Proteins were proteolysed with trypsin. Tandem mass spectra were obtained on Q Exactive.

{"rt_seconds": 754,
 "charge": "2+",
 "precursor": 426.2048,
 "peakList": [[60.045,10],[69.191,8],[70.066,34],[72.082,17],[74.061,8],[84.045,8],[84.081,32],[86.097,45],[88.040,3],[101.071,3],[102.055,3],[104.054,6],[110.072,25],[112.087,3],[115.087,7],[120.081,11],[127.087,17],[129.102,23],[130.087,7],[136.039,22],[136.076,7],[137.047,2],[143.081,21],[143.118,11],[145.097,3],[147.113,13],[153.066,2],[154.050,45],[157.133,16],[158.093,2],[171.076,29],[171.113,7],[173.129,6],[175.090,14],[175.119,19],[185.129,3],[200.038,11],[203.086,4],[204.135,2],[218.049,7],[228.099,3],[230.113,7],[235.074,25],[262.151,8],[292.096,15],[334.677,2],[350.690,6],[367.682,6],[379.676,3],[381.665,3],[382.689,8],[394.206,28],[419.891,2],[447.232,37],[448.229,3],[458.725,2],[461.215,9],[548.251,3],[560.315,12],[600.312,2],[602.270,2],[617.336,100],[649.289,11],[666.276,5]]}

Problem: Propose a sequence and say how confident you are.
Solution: SM(ox)GLGQSR 0.99

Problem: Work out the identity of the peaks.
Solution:
175.119: y1+
262.151: y2+
447.232: y4+
560.315: y5+
617.336: y6+
382.689: y7++
235.074: b2+
292.096: b3+
158.093: y1-NH3+
600.312: y6-NH3+
350.690: y7-CH4SO++
171.076: b2-CH4SO+
228.099: b3-CH4SO+
60.045: a1+
394.206: prec-CH4SO++
84.045: imm(Q-NH3)
86.097: imm(L/I)
101.071: imm(Q)
104.054: imm(M)
112.087: imm(R-NH3)

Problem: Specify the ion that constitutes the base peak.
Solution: m/z 617.336 is assigned as y6+, that is, the last 6 residues (GLGQSR), charge 1+.

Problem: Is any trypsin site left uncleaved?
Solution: None present.

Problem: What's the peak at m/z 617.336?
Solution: What appears at m/z 617.336 is y6+, namely the last 6 residues (GLGQSR), charge 1+.

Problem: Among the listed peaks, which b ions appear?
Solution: b2 and b3.